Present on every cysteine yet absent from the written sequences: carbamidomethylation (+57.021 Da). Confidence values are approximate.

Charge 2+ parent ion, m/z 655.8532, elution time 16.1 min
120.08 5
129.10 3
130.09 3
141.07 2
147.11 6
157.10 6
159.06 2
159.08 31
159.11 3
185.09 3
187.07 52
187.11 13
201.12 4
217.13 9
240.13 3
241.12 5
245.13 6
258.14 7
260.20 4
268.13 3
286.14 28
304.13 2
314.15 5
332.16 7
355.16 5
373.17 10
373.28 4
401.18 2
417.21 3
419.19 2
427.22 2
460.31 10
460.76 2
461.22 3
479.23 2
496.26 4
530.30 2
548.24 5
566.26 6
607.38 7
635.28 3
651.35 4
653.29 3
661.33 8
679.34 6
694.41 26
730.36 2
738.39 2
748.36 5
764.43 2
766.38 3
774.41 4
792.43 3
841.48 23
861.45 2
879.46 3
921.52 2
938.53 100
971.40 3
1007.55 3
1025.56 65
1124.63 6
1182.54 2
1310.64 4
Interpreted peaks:
147.11,y1
260.20,y2
373.28,y3
460.31,y4
607.38,y5
694.41,y6
841.48,y7
938.53,y8
1025.56,y9
1124.63,y10
187.07,b2
286.14,b3
373.17,b4
129.10,y1-H2O
130.09,y1-NH3
460.76,y8-H2O++
1007.55,y9-H2O
268.13,b3-H2O
355.16,b4-H2O
159.08,a2
258.14,a3
157.10,SP-CO internal
159.11,VS-CO internal
185.09,SP internal
187.11,VS internal
201.12,SL internal
217.13,PF-CO internal
245.13,PF internal
314.15,SPF-H2O internal
332.16,SPF internal
419.19,SPFS internal
479.23,PFSF internal
566.26,PFSFS internal
679.34,PFSFSL internal
120.08,F immonium
Candidate sequences: {"DAVSPFSFSLLK": "secure"}
Mods: none; Calculated monoisotopic mass: 1309.6918 Da; Precursor mass error: +0.0 ppm; Intensity explained: 84%; Stretches of unproven order: D1-A2

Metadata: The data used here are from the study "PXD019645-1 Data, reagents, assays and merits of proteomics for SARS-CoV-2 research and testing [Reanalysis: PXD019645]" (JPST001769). Proteolysis: trypsin. Acquisition instrument: Orbitrap Fusion Lumos.